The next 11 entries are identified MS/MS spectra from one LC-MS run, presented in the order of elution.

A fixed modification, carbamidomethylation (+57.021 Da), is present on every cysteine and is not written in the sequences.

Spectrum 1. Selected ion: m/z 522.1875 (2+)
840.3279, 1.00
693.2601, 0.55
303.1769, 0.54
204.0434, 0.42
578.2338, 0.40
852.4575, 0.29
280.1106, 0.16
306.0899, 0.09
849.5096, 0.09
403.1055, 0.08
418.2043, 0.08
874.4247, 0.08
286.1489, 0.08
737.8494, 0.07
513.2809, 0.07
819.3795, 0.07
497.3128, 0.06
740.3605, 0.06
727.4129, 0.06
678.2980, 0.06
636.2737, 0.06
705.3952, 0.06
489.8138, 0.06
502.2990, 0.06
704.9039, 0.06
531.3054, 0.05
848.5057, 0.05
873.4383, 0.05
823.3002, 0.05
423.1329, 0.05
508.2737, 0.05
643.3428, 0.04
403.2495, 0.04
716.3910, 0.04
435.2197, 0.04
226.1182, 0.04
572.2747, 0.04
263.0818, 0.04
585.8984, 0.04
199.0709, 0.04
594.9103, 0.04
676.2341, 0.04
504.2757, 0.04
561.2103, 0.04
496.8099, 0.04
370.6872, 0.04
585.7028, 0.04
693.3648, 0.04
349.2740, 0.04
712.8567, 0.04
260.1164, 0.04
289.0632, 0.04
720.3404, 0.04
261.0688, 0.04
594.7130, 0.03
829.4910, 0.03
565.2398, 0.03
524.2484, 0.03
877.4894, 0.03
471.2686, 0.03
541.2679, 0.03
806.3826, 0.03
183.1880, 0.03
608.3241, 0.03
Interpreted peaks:
303.1769  y2 +QR
418.2043  y3 +D
578.2338  y4 +C
693.2601  y5 +D
840.3279  y6 +F
204.0434  b1 +(carb)-C
286.1489  y2-NH3
561.2103  y4-NH3
676.2341  y5-NH3
823.3002  y6-NH3
423.1329  internal FDC
Proposed peptide: (carb)-CFDCDQR
Match confidence: 99%

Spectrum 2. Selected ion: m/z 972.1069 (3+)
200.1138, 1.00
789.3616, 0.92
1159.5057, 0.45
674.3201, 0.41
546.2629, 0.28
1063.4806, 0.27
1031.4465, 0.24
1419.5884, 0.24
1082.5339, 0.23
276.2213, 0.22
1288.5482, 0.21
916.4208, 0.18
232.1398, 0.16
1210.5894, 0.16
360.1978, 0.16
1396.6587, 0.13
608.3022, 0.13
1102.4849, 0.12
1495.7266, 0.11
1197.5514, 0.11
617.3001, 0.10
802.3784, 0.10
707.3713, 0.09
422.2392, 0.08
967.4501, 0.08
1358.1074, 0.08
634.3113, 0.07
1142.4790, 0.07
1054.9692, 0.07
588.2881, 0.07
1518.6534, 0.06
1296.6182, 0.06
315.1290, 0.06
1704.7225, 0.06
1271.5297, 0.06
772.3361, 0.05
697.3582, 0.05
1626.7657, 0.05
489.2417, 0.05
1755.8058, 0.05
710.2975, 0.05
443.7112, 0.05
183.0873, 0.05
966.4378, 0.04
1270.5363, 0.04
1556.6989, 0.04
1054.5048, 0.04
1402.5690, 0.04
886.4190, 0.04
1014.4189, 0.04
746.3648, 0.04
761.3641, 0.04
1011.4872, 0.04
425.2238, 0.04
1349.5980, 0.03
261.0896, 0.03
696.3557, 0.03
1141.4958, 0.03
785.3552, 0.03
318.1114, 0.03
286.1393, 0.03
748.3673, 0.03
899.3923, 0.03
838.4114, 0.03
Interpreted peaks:
232.1398  y2 +GR
360.1978  y3 +Q
489.2417  y4 +E
546.2629  y5 +G
617.3001  y6 +A
674.3201  y7 +G
802.3784  y8 +Q
916.4208  y9 +N
1031.4465  y10 +D
1102.4849  y11 +A
1159.5057  y12 +G
1288.5482  y13 +E
1419.5884  y14 +M
710.2975  y14 2+
1518.6534  y15 +V
1704.7225  y17 +GE
1063.4806  y21 2+
1358.1074  y26 2+
200.1138  b1 +(carb)-R
425.2238  b3 +PQ
588.2881  b4 +Y
789.3616  b6 +SN
886.4190  b7 +P
443.7112  b7 2+
1082.5339  b9 +PV
1210.5894  b10 +Q
634.3113  b11 2+ +G
1396.6587  b12 +E
1495.7266  b13 +V
748.3673  b13 2+
1626.7657  b14 +M
1755.8058  b15 +E
785.3552  y8-NH3
899.3923  y9-NH3
1014.4189  y10-NH3
1141.4958  y12-H2O
1142.4790  y12-NH3
1270.5363  y13-H2O
1271.5297  y13-NH3
1402.5690  y14-NH3
1054.9692  y21-NH3 2+
1349.5980  y26-NH3 2+
772.3361  b6-NH3
761.3641  a6
261.0896  internal ME
286.1393  internal GEV
315.1290  internal QGE
318.1114  internal MEG
422.2392  internal PPVQ
608.3022  internal PPVQGE
Proposed peptide: (carb)-RPQYSNPPVQGEVMEGADNQGAGEQGR
Match confidence: 99%

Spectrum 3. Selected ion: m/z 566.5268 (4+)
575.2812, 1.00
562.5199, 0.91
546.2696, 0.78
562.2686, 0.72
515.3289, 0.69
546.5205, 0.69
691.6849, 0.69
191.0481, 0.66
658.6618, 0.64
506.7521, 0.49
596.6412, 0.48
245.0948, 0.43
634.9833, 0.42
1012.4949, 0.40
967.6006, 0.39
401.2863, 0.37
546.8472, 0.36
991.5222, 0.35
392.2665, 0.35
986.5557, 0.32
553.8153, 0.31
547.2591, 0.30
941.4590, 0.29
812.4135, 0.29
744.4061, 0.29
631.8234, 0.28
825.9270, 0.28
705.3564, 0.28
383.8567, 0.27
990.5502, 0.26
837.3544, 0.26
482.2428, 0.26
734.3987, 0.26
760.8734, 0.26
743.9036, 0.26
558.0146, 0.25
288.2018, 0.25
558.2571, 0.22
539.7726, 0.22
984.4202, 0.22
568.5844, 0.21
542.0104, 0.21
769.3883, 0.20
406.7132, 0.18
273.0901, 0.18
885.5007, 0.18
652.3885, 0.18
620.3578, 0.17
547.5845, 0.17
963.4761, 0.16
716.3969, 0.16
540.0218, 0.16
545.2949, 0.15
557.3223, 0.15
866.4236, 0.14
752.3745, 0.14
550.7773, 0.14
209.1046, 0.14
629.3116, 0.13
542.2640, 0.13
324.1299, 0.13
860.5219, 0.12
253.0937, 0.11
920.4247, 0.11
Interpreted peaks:
288.2018  y2 +IR
401.2863  y3 +I
515.3289  y4 +N
652.3885  y5 +H
812.4135  y6 +C
406.7132  y6 2+
941.4590  y7 +E
1012.4949  y8 +A
506.7521  y8 2+
575.2812  y9 2+ +H
383.8567  y9 3+
631.8234  y10 2+ +L
705.3564  y11 2+ +F
769.3883  y12 2+ +Q
825.9270  y13 2+ +L
596.6412  y14 3+ +H
634.9833  y15 3+ +D
658.6618  y16 3+ +A
691.6849  y17 3+ +V
191.0481  b1 +(carb)-M(ox)
760.8734  y12-NH3 2+
837.3544  b7-NH3
984.4202  b8-NH3
562.2686  precursor-NH3 4+
209.1046  internal HA
253.0937  internal DH
324.1299  internal ADH
562.5199  precursor-NH3 4+ iso1
Proposed peptide: (carb)-M(ox)VADHLQFLHAECHNIIR
Match confidence: 99%

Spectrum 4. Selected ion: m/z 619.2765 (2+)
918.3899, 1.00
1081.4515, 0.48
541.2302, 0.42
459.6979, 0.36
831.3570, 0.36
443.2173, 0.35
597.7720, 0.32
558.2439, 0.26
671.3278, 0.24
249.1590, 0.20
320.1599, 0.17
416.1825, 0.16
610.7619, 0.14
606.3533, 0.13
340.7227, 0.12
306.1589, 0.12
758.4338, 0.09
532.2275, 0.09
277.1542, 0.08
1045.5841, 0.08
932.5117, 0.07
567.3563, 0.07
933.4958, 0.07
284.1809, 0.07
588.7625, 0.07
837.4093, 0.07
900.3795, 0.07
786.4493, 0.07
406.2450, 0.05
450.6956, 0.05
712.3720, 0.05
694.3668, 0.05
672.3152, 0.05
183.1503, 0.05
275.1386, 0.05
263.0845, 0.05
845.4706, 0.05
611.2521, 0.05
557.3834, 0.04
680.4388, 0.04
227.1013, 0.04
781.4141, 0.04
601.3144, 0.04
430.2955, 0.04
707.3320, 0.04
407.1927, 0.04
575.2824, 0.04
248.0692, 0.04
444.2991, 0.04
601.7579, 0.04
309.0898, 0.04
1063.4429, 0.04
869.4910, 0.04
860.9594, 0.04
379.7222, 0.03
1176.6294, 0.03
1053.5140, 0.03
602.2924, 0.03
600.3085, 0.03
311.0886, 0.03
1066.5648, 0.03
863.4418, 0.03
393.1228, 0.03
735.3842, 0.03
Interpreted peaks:
306.1589  y2 +MR
443.2173  y3 +H
558.2439  y4 +D
671.3278  y5 +L
831.3570  y6 +C
416.1825  y6 2+
918.3899  y7 +S
459.6979  y7 2+
1081.4515  y8 +Y
541.2302  y8 2+
320.1599  b2 +(carb)-LY
407.1927  b3 +S
900.3795  y7-H2O
450.6956  y7-H2O 2+
610.7619  precursor-NH3 2+
248.0692  internal SC
Proposed peptide: (carb)-LYSCLDHMR
Match confidence: 99%

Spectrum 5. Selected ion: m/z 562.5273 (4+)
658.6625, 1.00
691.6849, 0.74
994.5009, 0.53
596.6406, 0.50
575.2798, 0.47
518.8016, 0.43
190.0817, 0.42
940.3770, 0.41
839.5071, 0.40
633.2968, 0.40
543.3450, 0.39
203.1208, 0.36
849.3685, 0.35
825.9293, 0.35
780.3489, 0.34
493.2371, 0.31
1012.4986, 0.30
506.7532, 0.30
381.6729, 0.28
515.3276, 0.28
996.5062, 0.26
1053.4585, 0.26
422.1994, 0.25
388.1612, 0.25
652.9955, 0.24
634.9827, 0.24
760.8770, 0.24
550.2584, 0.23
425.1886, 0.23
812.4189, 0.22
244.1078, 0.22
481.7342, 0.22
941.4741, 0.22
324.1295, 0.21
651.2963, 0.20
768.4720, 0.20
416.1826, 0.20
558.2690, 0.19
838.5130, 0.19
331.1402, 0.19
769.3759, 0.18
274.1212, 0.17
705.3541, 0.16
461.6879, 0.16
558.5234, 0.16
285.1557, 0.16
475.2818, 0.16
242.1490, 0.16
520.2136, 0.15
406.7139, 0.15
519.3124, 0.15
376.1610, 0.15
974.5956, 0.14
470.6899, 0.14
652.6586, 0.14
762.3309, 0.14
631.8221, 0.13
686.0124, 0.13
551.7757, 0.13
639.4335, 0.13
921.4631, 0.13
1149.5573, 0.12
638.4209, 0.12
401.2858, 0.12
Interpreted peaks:
401.2858  y3 +IIR
515.3276  y4 +N
812.4189  y6 +CH
406.7139  y6 2+
1012.4986  y8 +AE
506.7532  y8 2+
1149.5573  y9 +H
575.2798  y9 2+
631.8221  y10 2+ +L
705.3541  y11 2+ +F
825.9293  y13 2+ +LQ
596.6406  y14 3+ +H
634.9827  y15 3+ +D
658.6625  y16 3+ +A
691.6849  y17 3+ +V
274.1212  b2 +(carb)-MV
760.8770  y12-NH3 2+
558.2690  precursor-NH3 4+
242.1490  internal LQ
324.1295  internal ADH
558.5234  precursor-NH3 4+ iso1
Proposed peptide: (carb)-MVADHLQFLHAECHNIIR
Match confidence: 99%

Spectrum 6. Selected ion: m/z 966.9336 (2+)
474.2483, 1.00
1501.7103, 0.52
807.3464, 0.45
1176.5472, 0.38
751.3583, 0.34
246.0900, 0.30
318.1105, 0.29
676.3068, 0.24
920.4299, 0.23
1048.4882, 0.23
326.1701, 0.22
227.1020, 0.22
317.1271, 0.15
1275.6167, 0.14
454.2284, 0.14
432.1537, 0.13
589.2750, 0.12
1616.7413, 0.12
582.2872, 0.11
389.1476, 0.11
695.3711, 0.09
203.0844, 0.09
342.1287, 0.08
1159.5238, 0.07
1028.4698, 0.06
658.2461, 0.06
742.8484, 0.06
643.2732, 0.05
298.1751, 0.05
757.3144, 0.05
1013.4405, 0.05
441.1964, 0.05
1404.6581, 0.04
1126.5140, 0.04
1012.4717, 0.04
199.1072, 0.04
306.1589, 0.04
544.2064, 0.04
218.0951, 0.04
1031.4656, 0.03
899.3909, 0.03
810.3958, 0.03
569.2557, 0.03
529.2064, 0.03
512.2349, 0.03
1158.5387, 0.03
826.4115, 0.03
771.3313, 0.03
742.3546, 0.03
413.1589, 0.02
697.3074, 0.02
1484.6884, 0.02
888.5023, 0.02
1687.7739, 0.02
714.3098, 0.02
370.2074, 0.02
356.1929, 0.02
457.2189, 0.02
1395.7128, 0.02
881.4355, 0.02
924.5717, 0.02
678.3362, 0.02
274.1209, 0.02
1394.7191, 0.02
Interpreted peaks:
306.1589  y2 +MR
474.2483  y4 +PA
589.2750  y5 +D
676.3068  y6 +S
807.3464  y7 +M
920.4299  y8 +I
1048.4882  y9 +Q
1176.5472  y10 +Q
1275.6167  y11 +V
1404.6581  y12 +E
1501.7103  y13 +P
751.3583  y13 2+
1616.7413  y14 +D
1687.7739  y15 +A
246.0900  b2 +(carb)-AM
317.1271  b3 +A
432.1537  b4 +D
529.2064  b5 +P
658.2461  b6 +E
757.3144  b7 +V
1013.4405  b9 +QQ
1126.5140  b10 +I
457.2189  y4-NH3
1031.4656  y9-NH3
1158.5387  y10-H2O
1159.5238  y10-NH3
1484.6884  y13-NH3
742.3546  y13-H2O 2+
742.8484  y13-NH3 2+
218.0951  a2
199.1072  internal PE-CO
203.0844  internal MA
227.1020  internal PE
318.1105  internal MAD
326.1701  internal PEV
342.1287  internal DPE
356.1929  internal VQQ
370.2074  internal QQI
441.1964  internal DPEV
454.2284  internal PEVQ
582.2872  internal PEVQQ
695.3711  internal PEVQQI
Proposed peptide: (carb)-AMADPEVQQIMSDPAMR
Match confidence: 99%

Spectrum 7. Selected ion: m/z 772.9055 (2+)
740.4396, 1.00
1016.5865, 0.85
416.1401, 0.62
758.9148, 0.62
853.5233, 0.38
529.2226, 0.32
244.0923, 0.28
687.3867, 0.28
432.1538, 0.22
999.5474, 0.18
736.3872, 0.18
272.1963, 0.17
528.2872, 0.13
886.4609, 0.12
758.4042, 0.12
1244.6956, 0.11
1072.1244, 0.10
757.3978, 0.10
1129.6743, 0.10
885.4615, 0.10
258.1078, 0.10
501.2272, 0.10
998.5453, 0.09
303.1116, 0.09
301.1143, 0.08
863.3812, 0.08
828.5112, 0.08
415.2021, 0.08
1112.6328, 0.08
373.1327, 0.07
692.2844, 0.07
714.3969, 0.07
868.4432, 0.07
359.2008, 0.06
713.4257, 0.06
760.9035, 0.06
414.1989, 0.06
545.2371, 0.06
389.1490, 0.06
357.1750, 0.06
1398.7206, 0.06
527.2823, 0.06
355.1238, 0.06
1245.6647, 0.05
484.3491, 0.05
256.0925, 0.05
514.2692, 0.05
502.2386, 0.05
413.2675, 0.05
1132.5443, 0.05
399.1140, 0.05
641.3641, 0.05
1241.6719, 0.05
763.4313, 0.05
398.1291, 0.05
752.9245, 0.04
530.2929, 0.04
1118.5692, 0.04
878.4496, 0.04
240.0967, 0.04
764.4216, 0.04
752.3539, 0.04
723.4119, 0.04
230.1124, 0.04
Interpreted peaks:
740.4396  y7
853.5233  y8 +L
1016.5865  y9 +Y
1129.6743  y10 +I
1244.6956  y11 +D
301.1143  b2 +(carb)-EQ
416.1401  b3 +D
529.2226  b4 +I
692.2844  b5 +Y
723.4119  y7-NH3
398.1291  b3-H2O
399.1140  b3-NH3
501.2272  a4
244.0923  internal QD
357.1750  internal QDI
Proposed peptide: (carb)-EQDIYLPIANVAR
Match confidence: 90%

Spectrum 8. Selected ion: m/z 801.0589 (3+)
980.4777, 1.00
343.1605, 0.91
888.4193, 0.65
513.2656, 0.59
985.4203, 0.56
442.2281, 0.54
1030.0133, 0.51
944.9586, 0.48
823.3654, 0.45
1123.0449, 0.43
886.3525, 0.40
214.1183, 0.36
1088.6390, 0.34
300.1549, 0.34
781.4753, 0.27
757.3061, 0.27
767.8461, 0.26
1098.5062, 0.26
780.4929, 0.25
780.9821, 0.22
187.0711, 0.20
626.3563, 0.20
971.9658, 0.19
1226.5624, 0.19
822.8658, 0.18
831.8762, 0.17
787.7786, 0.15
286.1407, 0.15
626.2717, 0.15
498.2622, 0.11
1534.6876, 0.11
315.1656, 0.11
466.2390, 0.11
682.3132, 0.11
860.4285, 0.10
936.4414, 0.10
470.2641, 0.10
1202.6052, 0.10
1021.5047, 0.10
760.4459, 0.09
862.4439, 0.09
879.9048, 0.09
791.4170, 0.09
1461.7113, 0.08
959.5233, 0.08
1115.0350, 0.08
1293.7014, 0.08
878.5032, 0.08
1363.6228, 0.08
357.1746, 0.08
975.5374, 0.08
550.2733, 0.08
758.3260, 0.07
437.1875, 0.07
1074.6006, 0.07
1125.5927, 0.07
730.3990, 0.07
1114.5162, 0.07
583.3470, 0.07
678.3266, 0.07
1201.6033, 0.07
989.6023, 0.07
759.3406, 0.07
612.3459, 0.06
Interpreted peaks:
466.2390  y3 +YQR
626.2717  y4 +C
757.3061  y5 +M
886.3525  y6 +E
985.4203  y7 +V
1098.5062  y8 +I
1226.5624  y9 +Q
1363.6228  y10 +H
682.3132  y10 2+
1534.6876  y12 +GN
767.8461  y12 2+
831.8762  y13 2+ +Q
888.4193  y14 2+ +L
944.9586  y15 2+ +L
980.4777  y16 2+ +A
1030.0133  y17 2+ +V
1123.0449  y19 2+ +GE
214.1183  b2 +(carb)-LG
343.1605  b3 +E
442.2281  b4 +V
513.2656  b5 +A
759.3406  y12-NH3 2+
822.8658  y13-H2O 2+
823.3654  y13-NH3 2+
879.9048  y14-NH3 2+
936.4414  y15-NH3 2+
971.9658  y16-NH3 2+
1021.5047  y17-NH3 2+
315.1656  a3
187.0711  internal GE
286.1407  internal GEV
300.1549  internal EVA
357.1746  internal GEVA
437.1875  internal QGNH
Proposed peptide: (carb)-LGEVALLQGNHQIVEMCYQR
Match confidence: 99%

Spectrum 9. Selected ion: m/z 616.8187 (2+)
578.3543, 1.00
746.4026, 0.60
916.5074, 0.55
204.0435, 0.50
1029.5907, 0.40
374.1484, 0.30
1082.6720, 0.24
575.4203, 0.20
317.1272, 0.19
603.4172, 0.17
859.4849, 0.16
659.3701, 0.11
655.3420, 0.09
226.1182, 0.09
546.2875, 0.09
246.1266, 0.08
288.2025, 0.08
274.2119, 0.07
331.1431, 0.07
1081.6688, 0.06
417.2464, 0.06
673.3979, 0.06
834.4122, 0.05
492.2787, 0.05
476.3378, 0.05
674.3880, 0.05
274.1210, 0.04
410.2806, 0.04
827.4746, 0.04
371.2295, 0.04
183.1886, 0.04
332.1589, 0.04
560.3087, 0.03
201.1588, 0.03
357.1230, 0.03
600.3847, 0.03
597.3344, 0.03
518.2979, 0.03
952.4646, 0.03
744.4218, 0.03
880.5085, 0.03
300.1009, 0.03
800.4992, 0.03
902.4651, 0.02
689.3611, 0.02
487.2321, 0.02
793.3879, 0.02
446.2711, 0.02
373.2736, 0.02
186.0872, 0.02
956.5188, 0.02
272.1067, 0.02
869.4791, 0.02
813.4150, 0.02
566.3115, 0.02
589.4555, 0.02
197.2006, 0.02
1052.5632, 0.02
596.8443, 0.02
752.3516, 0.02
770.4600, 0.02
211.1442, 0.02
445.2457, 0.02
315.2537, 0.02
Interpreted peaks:
288.2025  y2 +LR
417.2464  y3 +E
546.2875  y4 +E
659.3701  y5 +L
746.4026  y6 +S
859.4849  y7 +I
916.5074  y8 +G
1029.5907  y9 +L
204.0435  b1 +(carb)-C
317.1272  b2 +L
374.1484  b3 +G
487.2321  b4 +I
371.2295  internal LGIS
Proposed peptide: (carb)-CLGISLEELR
Match confidence: 99%

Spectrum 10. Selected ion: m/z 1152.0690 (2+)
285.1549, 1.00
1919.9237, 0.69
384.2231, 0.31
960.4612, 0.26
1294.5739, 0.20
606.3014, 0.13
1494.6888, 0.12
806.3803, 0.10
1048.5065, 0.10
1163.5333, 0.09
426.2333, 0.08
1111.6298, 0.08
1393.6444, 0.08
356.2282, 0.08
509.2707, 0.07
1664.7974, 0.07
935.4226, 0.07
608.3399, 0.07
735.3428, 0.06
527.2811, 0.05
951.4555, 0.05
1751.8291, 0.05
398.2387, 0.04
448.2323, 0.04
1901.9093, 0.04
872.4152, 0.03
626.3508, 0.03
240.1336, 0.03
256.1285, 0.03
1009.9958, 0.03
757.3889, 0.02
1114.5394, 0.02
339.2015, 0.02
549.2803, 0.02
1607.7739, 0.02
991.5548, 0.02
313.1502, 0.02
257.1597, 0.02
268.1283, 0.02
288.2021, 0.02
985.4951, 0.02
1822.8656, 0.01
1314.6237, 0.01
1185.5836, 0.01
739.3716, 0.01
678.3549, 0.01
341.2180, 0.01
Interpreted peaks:
288.2021  y2 +LR
448.2323  y3 +C
549.2803  y4 +T
606.3014  y5 +G
735.3428  y6 +E
806.3803  y7 +A
935.4226  y8 +E
1048.5065  y9 +L
1163.5333  y10 +D
1294.5739  y11 +M
1393.6444  y12 +V
1494.6888  y13 +T
1607.7739  y14 +L
1664.7974  y15 +G
1751.8291  y16 +S
1822.8656  y17 +A
1919.9237  y18 +P
960.4612  y18 2+
1009.9958  y19 2+ +V
285.1549  b2 +(carb)-QL
384.2231  b3 +V
1901.9093  y18-H2O
951.4555  y18-H2O 2+
268.1283  b2-NH3
678.3549  b7-H2O
991.5548  b10-H2O
257.1597  a2
356.2282  a3
256.1285  internal PAS
313.1502  internal PASG
426.2333  internal PASGL
527.2811  internal PASGLT
Proposed peptide: (carb)-QLVPASGLTVMDLEAEGTCLR
Match confidence: 99%

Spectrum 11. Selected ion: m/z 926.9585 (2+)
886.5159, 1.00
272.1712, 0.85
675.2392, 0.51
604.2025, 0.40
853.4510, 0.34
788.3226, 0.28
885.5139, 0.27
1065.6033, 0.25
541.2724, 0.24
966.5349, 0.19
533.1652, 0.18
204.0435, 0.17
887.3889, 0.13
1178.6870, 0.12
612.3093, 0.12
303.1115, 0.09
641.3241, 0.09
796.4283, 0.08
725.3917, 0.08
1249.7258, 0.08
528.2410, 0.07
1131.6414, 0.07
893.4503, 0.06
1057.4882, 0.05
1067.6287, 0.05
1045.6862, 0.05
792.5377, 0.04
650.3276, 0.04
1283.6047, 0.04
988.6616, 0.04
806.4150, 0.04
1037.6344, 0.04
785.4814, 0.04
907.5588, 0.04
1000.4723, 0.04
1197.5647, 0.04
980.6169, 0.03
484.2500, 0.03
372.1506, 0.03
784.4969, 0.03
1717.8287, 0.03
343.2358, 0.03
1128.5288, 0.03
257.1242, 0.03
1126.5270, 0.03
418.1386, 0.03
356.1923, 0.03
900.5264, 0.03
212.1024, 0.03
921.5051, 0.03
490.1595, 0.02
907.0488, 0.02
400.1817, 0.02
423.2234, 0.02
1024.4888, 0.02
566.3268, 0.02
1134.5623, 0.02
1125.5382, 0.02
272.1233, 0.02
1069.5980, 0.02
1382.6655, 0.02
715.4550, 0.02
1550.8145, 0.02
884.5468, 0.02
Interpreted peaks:
272.1712  y2 +PR
484.2500  y4 +PD
541.2724  y5 +G
612.3093  y6 +A
725.3917  y7 +L
796.4283  y8 +A
853.4510  y9 +G
966.5349  y10 +L
1065.6033  y11 +V
1178.6870  y12 +I
1249.7258  y13 +A
1550.8145  y16 +DDA
204.0435  b1 +(carb)-C
303.1115  b2 +V
418.1386  b3 +D
533.1652  b4 +D
604.2025  b5 +A
675.2392  b6 +A
788.3226  b7 +I
887.3889  b8 +V
1000.4723  b9 +L
1057.4882  b10 +G
1128.5288  b11 +A
Proposed peptide: (carb)-CVDDAAIVLGALAGPDPR
Match confidence: 99%

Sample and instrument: This sample is of Homo sapiens origin. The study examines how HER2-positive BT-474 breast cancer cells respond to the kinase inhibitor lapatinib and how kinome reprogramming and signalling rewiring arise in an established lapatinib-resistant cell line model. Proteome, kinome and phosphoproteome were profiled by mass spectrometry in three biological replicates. Conditions of this sample: strain: BT-474; material: cultured breast cancer cells; extract: full proteome, hydrophilic strong anion exchange fractionation; fraction: 11. For digestion, trypsin was used. The fragments were produced by HCD.